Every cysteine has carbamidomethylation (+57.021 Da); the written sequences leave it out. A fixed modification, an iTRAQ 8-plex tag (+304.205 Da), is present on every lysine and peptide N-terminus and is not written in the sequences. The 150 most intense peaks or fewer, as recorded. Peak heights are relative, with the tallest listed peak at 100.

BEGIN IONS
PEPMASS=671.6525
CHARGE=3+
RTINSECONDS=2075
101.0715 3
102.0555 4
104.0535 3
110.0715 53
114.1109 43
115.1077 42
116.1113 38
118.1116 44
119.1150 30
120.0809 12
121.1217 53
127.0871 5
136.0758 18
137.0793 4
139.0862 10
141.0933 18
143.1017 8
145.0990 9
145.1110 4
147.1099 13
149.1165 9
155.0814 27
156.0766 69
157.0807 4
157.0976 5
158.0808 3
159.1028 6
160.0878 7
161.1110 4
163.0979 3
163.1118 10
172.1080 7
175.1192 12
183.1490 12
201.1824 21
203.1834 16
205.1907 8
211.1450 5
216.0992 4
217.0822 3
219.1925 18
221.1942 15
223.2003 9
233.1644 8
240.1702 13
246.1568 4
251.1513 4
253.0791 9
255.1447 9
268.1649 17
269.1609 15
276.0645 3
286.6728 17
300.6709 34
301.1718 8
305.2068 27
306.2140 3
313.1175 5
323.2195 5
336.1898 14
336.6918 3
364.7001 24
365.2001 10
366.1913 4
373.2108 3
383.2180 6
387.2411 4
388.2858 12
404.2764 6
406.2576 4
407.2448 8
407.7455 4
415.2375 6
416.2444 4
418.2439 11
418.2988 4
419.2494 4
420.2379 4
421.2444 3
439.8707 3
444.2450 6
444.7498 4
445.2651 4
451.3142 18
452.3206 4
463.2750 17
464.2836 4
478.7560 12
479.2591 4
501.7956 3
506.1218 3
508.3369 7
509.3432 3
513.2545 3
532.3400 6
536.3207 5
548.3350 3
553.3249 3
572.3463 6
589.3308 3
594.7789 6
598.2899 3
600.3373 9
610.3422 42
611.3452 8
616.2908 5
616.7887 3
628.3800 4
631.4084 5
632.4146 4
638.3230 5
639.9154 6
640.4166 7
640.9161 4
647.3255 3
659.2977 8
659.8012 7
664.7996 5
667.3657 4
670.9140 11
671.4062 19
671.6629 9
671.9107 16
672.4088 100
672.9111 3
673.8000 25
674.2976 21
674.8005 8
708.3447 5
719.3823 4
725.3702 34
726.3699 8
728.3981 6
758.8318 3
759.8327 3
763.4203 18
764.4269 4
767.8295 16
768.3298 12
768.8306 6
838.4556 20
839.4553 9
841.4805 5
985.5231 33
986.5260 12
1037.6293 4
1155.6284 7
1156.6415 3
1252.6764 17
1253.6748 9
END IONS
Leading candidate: TGHAGIDCDDMGPIIH (0.99)
PTMs: only the fixed ones
Chemical formula: C77[13C]7H133N24[15N]O28S2
Theoretical neutral mass: 2011.9399 Da
Share of listed intensity explained: 40%
Bonds covered: 13 of 15
Organism: Penaeus vannamei
Fragment annotation: {"156.0766": "y1", "121.1217": "tag reporter", "110.0715": "immonium H", "118.1116": "tag reporter", "114.1109": "tag reporter", "115.1077": "tag reporter", "116.1113": "tag reporter", "300.6709": "b3^2", "119.1150": "tag reporter", "673.8000": "b10^2", "364.7001": "b5^2", "674.2976": "b10^2+i", "463.2750": "b2", "268.1649": "internal-GPI", "767.8295": "b12^2", "269.1609": "y2", "336.1898": "b4^2", "478.7560": "b7^2", "768.3298": "b12^2+i", "365.2001": "b5^2+i", "600.3373": "b3", "301.1718": "b3^2+i", "674.8005": "b10^2+2i", "768.8306": "b12^2+2i", "728.3981": "b5", "572.3463": "a3", "664.7996": "b10-H2O^2", "536.3207": "y5", "841.4805": "b6", "616.2908": "b9^2", "667.3657": "y6", "157.0807": "y1+i", "251.1513": "y2-H2O", "406.2576": "b1", "479.2591": "b7^2+i", "445.2651": "b2-H2O", "616.7887": "b9^2+i", "336.6918": "b4^2+i", "104.0535": "immonium M", "758.8318": "b12-H2O^2"}

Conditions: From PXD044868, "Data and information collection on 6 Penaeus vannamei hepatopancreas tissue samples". The analysed material came from Penaeus vannamei. Conditions of this sample: material: hepatopancreas; treatment: white spot syndrome virus infection; time: 12 h post infection. Enzyme used for proteolysis: trypsin. Acquisition instrument: Q Exactive HF.